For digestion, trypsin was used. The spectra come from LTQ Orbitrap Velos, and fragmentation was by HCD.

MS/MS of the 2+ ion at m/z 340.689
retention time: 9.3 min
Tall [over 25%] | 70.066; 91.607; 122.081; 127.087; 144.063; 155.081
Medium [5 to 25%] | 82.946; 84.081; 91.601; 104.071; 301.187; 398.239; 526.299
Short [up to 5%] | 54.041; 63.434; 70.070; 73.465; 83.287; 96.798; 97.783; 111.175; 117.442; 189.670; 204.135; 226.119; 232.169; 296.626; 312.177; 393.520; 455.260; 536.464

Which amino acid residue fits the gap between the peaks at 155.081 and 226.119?
The gap equals 71.038 and corresponds to alanine (A), which has a residue mass of 71.037.

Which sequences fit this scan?
GPAGPPGK [99%]

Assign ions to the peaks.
[(70.066, "immonium P"), (84.081, "immonium K-NH3"), (127.087, "a2"), (155.081, "b2"), (204.135, "y2"), (226.119, "b3"), (301.187, "y3"), (312.177, "y7++"), (398.239, "y4"), (455.260, "y5"), (526.299, "y6")]

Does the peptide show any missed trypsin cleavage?
No.

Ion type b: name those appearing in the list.
b2 and b3.